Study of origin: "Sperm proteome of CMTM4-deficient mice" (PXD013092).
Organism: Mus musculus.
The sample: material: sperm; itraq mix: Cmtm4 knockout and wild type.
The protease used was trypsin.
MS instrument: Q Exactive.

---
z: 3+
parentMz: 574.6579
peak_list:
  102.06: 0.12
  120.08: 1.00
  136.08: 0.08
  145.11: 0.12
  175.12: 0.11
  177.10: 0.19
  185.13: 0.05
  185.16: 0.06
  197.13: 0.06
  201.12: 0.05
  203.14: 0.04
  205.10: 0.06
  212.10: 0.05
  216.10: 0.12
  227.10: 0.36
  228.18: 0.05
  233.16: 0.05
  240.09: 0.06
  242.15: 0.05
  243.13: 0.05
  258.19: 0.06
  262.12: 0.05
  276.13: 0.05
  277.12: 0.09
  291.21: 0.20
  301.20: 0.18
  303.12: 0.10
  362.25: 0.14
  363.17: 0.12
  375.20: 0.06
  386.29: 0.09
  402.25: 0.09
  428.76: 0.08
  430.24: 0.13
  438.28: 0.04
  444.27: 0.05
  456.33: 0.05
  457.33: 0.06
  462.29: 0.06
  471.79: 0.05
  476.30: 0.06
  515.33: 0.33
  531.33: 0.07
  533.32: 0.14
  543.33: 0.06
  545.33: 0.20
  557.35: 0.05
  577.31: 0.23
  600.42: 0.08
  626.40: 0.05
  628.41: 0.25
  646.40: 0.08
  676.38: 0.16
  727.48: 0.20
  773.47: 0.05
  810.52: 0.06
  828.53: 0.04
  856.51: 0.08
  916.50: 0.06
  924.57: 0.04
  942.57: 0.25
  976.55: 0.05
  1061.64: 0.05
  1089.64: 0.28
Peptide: LK(+144.10)EIVTNFLAGFEP
ID confidence: near certain
Molecular formula: C79[13C]3H128N17[15N]O22
Backbone bonds with an ion: 7 of 13
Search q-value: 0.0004
Protein match: ATP synthase F(1) complex subunit alpha, mitochondrial (Atp5f1a, Q03265)
Residues: 540-553
Species: Mus musculus
Fragment assignments: 102.06 is immonium E, 120.08 is immonium F, 145.11 is cleaved tag, 177.10 is internal GF-CO, 185.13 is internal LA, 201.12 is internal VT, 205.10 is internal GF, 216.10 is internal TN, 227.10 is y2-H2O, 242.15 is internal LAG, 243.13 is internal EI, 262.12 is internal NF, 276.13 is internal AGF, 277.12 is internal FE, 363.17 is internal TNF, 375.20 is internal NFL, 386.29 is b2, 402.25 is internal K(+144.10)E, 471.79 is b7²⁺, 515.33 is b3, 545.33 is b8²⁺, 600.42 is a4, 628.41 is b4, 727.48 is b5, 810.52 is b6-H2O, 828.53 is b6, 924.57 is b7-H2O, 942.57 is b7, 1061.64 is a8, 1089.64 is b8